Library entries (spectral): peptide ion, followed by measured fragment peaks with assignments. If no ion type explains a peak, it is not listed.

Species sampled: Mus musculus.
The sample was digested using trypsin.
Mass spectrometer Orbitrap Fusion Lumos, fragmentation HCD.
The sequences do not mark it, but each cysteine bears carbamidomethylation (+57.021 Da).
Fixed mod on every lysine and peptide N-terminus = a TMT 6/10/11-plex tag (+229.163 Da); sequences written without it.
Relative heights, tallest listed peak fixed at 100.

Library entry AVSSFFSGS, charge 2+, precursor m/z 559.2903
120.081   100 <F immonium>
145.061   28 <y2-H2O>
163.071   8 <y2>
207.113   5 <internal-SF-CO>
217.097   4 <internal-SF-H2O>
230.170   9 <intact tag>
232.093   22 <y3-H2O>
235.107   4 <internal-SF>
250.103   3 <y3>
273.212   4 <a1>
301.207   16 <b1>
372.281   5 <a2>
379.161   2 <y4-H2O>
400.276   18 <b2>
459.313   2 <a3>
469.297   4 <b3-H2O>
487.308   25 <b3>
546.345   14 <a4>
556.329   38 <b4-H2O>
574.339   89 <b4>
693.413   46 <a5>
703.397   25 <b5-H2O>
721.408   73 <b5>
840.481   11 <a6>
868.475   12 <b6>
927.514   2 <a7>
955.508   3 <b7>
Confidence in the match: very strong